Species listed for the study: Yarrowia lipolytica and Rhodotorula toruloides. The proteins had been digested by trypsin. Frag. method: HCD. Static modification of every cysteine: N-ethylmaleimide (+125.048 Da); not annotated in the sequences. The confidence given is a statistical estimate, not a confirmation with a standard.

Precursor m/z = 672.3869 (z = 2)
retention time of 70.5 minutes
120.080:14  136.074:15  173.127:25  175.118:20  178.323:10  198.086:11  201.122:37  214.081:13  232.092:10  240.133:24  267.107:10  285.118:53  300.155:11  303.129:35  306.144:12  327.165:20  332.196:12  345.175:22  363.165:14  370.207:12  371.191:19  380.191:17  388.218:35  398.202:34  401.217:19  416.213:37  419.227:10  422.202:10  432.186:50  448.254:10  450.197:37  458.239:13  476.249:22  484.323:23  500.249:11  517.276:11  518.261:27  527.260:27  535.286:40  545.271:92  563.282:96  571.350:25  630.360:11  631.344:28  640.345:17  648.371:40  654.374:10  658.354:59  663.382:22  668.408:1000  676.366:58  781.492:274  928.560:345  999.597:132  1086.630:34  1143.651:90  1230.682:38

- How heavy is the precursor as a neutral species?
  Taking the proton mass 1.00728 off the m/z and then multiplying by 2 gives 1342.759 Da.

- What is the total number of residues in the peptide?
  A total of 13 residues.

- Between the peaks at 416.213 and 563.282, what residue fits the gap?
  They sit 147.069 apart, and that matches phenylalanine (F) (residue mass 147.068).

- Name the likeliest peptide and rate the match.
    LSGSAFLPSPVIR - 0.99

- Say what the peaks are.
  - imm. F, 120.080
- a2, 173.127
- y1, 175.118
- b2, 201.122
- SGS-H2O internal, 214.081
- SGS internal, 232.092
- b3-H2O, 240.133
- SGSA internal, 303.129
- SAF internal, 306.144
- b4-H2O, 327.165
- AFL internal, 332.196
- b4, 345.175
- GSAF internal, 363.165
- a5, 388.218
- b5-H2O, 398.202
- b5, 416.213
- SAFL internal, 419.227
- y4, 484.323
- a6, 535.286
- b6-H2O, 545.271
- b6, 563.282
- y5, 571.350
- a7, 648.371
- b7-H2O, 658.354
- precursor-H2O^2, 663.382
- y6, 668.408
- b7, 676.366
- y7, 781.492
- y8, 928.560
- y9, 999.597
- y10, 1086.630
- y11, 1143.651
- y12, 1230.682

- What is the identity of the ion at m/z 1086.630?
  The peak at m/z 1086.630 is assigned to y10, which represents the last 10 residues (SAFLPSPVIR), charge 1+.

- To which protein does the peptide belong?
  Putative ATP-binding cassette ABC transporter (FGENESH: predicted gene_6.318, A0A0K3CG85, Rhodotorula toruloides), residues 856 to 868 (other genes whose proteins hold it: 2).

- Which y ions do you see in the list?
  y1, y4, y5, y6, y7, y8, y9, y10, y11 and y12.

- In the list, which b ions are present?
  b2, b4, b5, b6 and b7.